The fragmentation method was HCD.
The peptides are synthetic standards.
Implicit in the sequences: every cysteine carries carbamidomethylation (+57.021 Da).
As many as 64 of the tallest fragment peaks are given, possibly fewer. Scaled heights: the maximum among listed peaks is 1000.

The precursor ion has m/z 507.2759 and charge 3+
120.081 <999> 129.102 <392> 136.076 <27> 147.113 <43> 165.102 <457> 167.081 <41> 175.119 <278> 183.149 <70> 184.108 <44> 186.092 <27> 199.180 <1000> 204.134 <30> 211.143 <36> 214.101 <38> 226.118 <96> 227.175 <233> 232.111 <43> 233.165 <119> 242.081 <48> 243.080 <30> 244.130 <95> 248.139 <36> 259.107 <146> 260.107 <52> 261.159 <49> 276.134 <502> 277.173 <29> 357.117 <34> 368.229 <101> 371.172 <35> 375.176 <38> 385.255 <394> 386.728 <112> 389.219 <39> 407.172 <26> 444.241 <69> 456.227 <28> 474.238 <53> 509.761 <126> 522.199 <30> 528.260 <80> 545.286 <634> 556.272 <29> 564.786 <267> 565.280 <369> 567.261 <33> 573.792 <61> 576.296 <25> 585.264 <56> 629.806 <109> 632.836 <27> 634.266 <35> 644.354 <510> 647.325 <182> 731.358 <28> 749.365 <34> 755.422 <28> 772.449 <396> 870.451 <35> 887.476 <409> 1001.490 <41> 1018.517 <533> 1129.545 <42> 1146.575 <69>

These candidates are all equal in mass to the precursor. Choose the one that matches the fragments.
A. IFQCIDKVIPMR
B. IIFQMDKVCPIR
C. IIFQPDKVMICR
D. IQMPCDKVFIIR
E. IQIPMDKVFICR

B.

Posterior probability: 99%
Explained peaks:
* 120.08 = Imm-F
* 175.12 = y1
* 183.15 = int. PI-CO
* 199.18 = a2
* 211.14 = int. PI
* 227.18 = b2
* 232.11 = int. QM-CO
* 233.17 = int. IF-CO
* 244.13 = int. DK
* 248.14 = int. FQ-CO
* 260.11 = int. QM
* 261.16 = int. IF
* 276.13 = int. FQ
* 368.23 = y3-NH3
* 371.17 = int. CPI
* 385.26 = y3
* 386.73 = y6^2
* 389.22 = int. IFQ
* 407.17 = int. FQM
* 444.24 = y7^2
* 474.24 = int. MDKV
* 509.76 = y8^2
* 522.20 = int. FQMD
* 528.26 = y4-NH3
* 545.29 = y4
* 564.79 = y9-H2O^2
* 565.28 = y9-NH3^2
* 573.79 = y9^2
* 644.35 = y5
* 647.33 = y10^2
* 755.42 = y6-NH3
* 772.45 = y6
* 870.45 = y7-NH3
* 887.48 = y7
* 1001.49 = y8-NH3
* 1018.52 = y8
* 1129.55 = y9-NH3
* 1146.58 = y9